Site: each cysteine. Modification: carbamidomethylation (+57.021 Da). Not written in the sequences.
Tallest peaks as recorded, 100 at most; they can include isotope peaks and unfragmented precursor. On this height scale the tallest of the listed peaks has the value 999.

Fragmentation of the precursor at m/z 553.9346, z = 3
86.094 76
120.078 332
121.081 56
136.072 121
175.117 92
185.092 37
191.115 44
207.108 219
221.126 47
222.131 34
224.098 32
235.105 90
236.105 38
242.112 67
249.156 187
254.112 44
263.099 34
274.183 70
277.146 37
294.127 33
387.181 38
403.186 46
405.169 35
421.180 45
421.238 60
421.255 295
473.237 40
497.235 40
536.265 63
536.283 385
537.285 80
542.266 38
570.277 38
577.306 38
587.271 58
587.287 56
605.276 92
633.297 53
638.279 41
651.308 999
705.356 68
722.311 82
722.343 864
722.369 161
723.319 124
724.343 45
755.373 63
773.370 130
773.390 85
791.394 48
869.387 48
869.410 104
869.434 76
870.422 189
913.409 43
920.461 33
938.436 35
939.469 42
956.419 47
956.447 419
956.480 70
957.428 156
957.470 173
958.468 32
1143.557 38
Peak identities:
  175.117 y1 +R
  274.183 y2 +V
  421.255 y3 +F
  536.283 y4 +D
  651.308 y5 +D
  722.343 y6 +A
  869.410 y7 +F
  956.447 y8 +S
  791.394 b8
  633.297 y5-H2O
  938.436 y8-H2O
  587.287 b6-H2O
  773.390 b8-H2O
  920.461 b9-H2O
  249.156 a2
  185.092 int(PS)
  235.105 int(SF)
  242.112 int(GPS)
  86.094 L/I immonium
  120.078 F immonium
  121.081 F immonium isotope
  537.285 y4 isotope
Ranking:
1) LYGPSSVSFADDFVR [almost certain]
Modified residues: none | Formula: C76H110N18O24 | Matched intensity: 60% | Source protein: Serpin H1 (SERPINH1, P50454) | Residues: 134-148 | Residues whose order the peaks leave open: L1-V7

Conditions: The sample is from Homo sapiens. Proteolysis: trypsin. The measurements were made on TripleTOF 5600.